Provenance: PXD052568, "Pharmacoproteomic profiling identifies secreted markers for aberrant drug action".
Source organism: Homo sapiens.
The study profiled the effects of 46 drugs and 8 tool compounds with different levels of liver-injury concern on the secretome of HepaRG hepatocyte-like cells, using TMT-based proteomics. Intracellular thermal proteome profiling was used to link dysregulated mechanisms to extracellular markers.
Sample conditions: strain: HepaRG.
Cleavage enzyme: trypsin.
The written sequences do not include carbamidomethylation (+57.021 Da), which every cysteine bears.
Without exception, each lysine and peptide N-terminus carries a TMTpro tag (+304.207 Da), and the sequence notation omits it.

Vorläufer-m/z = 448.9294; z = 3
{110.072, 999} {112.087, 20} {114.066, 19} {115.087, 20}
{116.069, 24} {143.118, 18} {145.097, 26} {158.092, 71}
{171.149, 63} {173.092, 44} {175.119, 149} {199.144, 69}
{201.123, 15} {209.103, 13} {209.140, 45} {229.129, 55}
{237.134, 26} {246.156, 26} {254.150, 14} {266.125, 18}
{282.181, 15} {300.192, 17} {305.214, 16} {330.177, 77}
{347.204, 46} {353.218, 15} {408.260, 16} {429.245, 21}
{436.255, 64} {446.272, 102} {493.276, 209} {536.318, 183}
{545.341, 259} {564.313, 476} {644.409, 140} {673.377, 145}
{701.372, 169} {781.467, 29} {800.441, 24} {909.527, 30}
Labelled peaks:
ion	m/z
y1 +R	175.119
y2 +A	246.156
y3 +T	347.204
y4 +V	446.272
y5 +V	545.341
y6 +V	644.409
y7 +H	781.467
y9 +GA	909.527
b1 +M	436.255
b2 +G	493.276
b3 +A	564.313
b4 +H	701.372
b5 +V	800.441
y1-NH3	158.092
y2-NH3	229.129
y3-NH3	330.177
y4-NH3	429.245
a1	408.260
a3	536.318
a4	673.377
int. TA-CO	145.097
int. VV-CO	171.149
int. TA	173.092
int. VV	199.144
int. VT	201.123
int. AH	209.103
int. HV-CO	209.140
int. HV	237.134
int. GAH	266.125
int. VVT-H2O	282.181
int. VVT	300.192
imm. H	110.072
imm. R-NH3	112.087
cleaved tag	305.214
Leading candidate: MGAHVVVTAR
ID confidence: very high
Mods: only the fixed ones
Calculated mass: 1343.7668 Da
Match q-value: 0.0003
Protein: 11-beta-hydroxysteroid dehydrogenase 1 (HSD11B1, P28845)
Location: 57-66
Taxon: Homo sapiens
Order not fixed by the main ion series: none